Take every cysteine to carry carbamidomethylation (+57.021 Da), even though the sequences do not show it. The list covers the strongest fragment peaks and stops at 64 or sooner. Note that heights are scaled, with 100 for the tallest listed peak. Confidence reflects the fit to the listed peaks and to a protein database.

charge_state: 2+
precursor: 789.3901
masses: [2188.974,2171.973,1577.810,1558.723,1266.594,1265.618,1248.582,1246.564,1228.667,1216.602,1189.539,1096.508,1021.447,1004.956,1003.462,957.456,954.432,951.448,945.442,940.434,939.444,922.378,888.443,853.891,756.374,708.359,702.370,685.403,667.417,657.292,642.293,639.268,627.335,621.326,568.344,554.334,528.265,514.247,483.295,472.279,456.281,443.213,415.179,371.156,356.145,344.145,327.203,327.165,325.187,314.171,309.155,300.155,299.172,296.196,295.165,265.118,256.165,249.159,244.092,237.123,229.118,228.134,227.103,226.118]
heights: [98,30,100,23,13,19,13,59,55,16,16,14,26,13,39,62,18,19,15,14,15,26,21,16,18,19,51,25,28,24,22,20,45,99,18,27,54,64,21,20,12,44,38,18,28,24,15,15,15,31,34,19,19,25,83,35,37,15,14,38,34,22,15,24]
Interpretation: VDVEALENSPGATYI
Posterior probability: 99%
Chemical formula: C69H108N16O26
Theoretical neutral mass: 1576.7621 Da
Precursor mass error: +2.3 ppm
Protein: Signal recognition particle subunit SRP72 (Srp72, F8VQC1)
Protein positions: 516-530
Protein's organism: Mus musculus
Specificity: one end was not made by the enzyme
Stretches of unproven order: V1-V3, P10-T13, Y14-I15
Ions assigned: 295.165 is y2, 621.326 is y6, 708.359 is y7, 951.448 is y9, 314.171 is b3, 443.213 is b4, 514.247 is b5, 627.335 is b6, 756.374 is b7, 957.456 is b9, 939.444 is b9-H2O, 940.434 is b9-NH3, 1265.618 is b13-H2O, 1266.594 is b13-NH3, 226.118 is int(PGA), 300.155 is int(VEA), 327.165 is int(PGAT), 344.145 is int(DVE), 415.179 is int(DVEA)

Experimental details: The sample was obtained from Mus musculus. The study asks how deficiency of insulin-degrading enzyme (IDE) affects protein homeostasis and the unfolded protein response in pancreatic beta cells. Islets from three IDE knockout and three wild-type non-obese diabetic (NOD) mice were compared by label-free proteomics, each sample injected three times. Sample conditions: strain: NOD; material: pancreatic islets. The enzyme used for digestion was trypsin. Instrument of acquisition: timsTOF. Charge deconvolution was applied to those fragments whose charge was readable.